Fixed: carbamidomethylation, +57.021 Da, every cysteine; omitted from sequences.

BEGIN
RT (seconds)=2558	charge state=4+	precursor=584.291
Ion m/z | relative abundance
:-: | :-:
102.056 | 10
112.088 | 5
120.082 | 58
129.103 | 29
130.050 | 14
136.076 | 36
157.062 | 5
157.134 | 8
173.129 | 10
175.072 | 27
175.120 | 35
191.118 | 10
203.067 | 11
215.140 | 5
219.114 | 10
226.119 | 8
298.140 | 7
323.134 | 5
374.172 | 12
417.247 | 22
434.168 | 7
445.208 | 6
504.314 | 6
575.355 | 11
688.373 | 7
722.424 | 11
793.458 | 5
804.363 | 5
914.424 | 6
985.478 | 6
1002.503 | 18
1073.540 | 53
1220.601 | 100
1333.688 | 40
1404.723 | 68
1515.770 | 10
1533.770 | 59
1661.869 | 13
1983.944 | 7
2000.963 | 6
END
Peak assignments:
y(1)+ 175.120
y(3)+ 417.247
y(5)+ 688.373
y(8)+ 1002.503
y(9)+ 1073.540
y(10)+ 1220.601
y(11)+ 1333.688
y(12)+ 1404.723
y(13)+ 1533.770
y(14)+ 1661.869
b(2)+ 203.067
y(8)-NH3+ 985.478
y(13)-H2O+ 1515.770
b(3)-H2O+ 298.140
a(2)+ 175.072
internal-FA-CO 191.118
internal-FA 219.114
Imm-E 102.056
Imm-R-NH3 112.088
Imm-F 120.082
Leading candidate: DSLENNKEAIFAANERDIER
Confidence in the match: 0.99
Mods: none
Elemental formula: C97H156N30O37
Share of listed intensity explained: 74%
Cleavages seen: 11 of 19
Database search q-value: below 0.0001
Protein: Gamma-glutamyl phosphate reductase (proA, A0A0B7GY54)
Position in protein: 32-51

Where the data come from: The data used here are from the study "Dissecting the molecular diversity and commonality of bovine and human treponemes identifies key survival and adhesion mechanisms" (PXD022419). The sample: material: cell pellet. Proteins were digested with trypsin. Spectra were acquired on Q Exactive.